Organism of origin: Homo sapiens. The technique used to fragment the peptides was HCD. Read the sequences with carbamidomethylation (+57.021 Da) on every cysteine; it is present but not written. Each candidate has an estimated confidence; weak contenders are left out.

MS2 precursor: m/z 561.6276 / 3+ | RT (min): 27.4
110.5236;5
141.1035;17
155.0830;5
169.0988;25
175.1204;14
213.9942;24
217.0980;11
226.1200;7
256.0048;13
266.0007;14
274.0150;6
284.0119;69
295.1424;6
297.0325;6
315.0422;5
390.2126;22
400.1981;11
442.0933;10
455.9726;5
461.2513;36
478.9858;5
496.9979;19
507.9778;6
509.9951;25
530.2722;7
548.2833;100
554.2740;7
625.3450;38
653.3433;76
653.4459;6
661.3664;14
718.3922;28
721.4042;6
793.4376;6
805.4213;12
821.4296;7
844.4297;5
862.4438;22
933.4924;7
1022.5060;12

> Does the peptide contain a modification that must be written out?
Modifications to report: none.

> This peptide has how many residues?
18 residues in total.

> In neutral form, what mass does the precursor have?
It is 1681.861 Da, since (m/z − 1.00728) × 3 gives that value.

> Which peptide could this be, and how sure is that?
GGERPGVPAGSGLSASQR, probability 0.99

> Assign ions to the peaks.
PA-CO internal: 141.1035
PG internal: 155.0830
PA internal: 169.0988
y1: 175.1204
PAG internal: 226.1200
y3: 390.2126
b4: 400.1981
y4: 461.2513
y5-H2O: 530.2722
y5: 548.2833
b6: 554.2740
a7: 625.3450
b7: 653.3433
y6: 661.3664
y7: 718.3922
a9: 793.4376
y8: 805.4213
b9: 821.4296
y9-H2O: 844.4297
y9: 862.4438
y10: 933.4924
b12: 1022.5060

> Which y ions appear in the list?
y1, y3, y4, y5, y6, y7, y8, y9 and y10.

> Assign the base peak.
The identity of the m/z 548.2833 peak is y5: the last 5 residues (SASQR), charge 1+.

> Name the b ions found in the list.
b4, b6, b7, b9 and b12.

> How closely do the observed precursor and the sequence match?
The theoretical value, m/z 561.6238, yields a relative error of +6.8 ppm.